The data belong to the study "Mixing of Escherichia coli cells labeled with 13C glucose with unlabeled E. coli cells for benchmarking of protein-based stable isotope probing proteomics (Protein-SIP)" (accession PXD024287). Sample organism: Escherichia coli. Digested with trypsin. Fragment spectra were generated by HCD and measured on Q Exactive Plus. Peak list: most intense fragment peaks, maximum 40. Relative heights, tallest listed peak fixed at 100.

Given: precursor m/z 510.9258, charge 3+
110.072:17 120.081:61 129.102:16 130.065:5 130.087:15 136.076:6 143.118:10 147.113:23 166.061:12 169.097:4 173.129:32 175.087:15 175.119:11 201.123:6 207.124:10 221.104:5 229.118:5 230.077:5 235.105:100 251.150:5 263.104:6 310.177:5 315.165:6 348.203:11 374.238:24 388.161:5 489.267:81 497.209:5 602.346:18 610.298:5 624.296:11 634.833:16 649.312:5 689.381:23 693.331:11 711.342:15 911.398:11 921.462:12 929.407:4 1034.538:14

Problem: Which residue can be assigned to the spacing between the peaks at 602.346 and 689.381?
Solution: The gap equals 87.035 and corresponds to serine (S), which has a residue mass of 87.032.

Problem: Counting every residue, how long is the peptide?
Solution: Number of residues: 14.

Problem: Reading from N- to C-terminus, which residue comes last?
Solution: Lysine (K).

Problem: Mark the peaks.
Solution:
y1 +K: 147.113
y4 +GGI: 374.238
y5 +N[+0.9840]: 489.267
y6 +I: 602.346
y7 +S: 689.381
y9 +TM: 921.462
y10 +L: 1034.538
y12²⁺ +PH: 634.833
b2 +DF: 263.104
b4 +PH: 497.209
b5 +L: 610.298
b6 +T: 711.342
b8 +MS: 929.407
y1-H2O: 129.102
y1-NH3: 130.087
b6-H2O: 693.331
b8-H2O: 911.398
a2: 235.105
internal SI-CO: 173.129
internal SI: 201.123
internal IN[+0.9840]: 229.118
internal N[+0.9840]GG: 230.077
internal HL: 251.150
internal PHL: 348.203
Imm-H: 110.072
Imm-F: 120.081

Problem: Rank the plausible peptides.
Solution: DFPHLTMSIN[+0.9840]GGIK, probability 99%